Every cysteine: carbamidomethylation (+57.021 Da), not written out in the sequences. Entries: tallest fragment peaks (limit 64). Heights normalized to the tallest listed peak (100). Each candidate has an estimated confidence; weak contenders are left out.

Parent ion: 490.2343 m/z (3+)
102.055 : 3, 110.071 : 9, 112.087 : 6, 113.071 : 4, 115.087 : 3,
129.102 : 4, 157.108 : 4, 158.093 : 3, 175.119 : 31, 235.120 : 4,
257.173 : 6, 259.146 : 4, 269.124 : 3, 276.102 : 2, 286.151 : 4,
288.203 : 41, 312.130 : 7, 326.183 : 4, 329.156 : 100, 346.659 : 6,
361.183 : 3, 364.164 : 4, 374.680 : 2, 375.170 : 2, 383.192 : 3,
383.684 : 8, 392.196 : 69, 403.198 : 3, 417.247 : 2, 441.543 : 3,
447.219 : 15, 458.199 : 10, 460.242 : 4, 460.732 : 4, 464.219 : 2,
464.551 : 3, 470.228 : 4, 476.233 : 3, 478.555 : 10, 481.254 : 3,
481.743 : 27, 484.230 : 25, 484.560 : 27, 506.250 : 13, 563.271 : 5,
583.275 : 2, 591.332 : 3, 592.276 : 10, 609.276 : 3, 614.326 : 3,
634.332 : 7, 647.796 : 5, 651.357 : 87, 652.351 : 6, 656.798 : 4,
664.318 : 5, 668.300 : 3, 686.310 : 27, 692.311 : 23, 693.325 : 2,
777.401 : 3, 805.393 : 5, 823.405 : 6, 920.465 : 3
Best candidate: ERGDIN(+0.98)HERGER - 98%
Monoisotopic mass: 1467.6815 Da
Backbone bonds with an ion: 8 of 11
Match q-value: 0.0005
From protein: Sodium/potassium-transporting ATPase subunit beta-1 (Atp1b1, P14094)
Location: 135-146
Organism: Mus musculus
Interpreted peaks: 175.12 y1 | 361.18 y3 | 259.15 y4++ | 392.20 y6++ | 506.25 y8++ | 592.28 y10++ | 447.22 y11+++ | 286.15 b2 | 458.20 b4 | 686.31 b6 | 583.28 b10++ | 647.80 b11++ | 157.11 y1-H2O | 158.09 y1-NH3 | 383.19 y6-H2O++ | 383.68 y6-NH3++ | 269.12 b2-NH3 | 668.30 b6-H2O | 102.06 a1 | 484.23 p-H2O+++ | 484.56 p-NH3+++ | 329.16 int(RGD) | 110.07 imm. H | 112.09 imm. R-NH3

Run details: Derived from Mus musculus. Sample conditions: genotype: wild type; material: kidney; extract: integral membrane fraction (carbonate-extracted); time: adult. Digested with trypsin.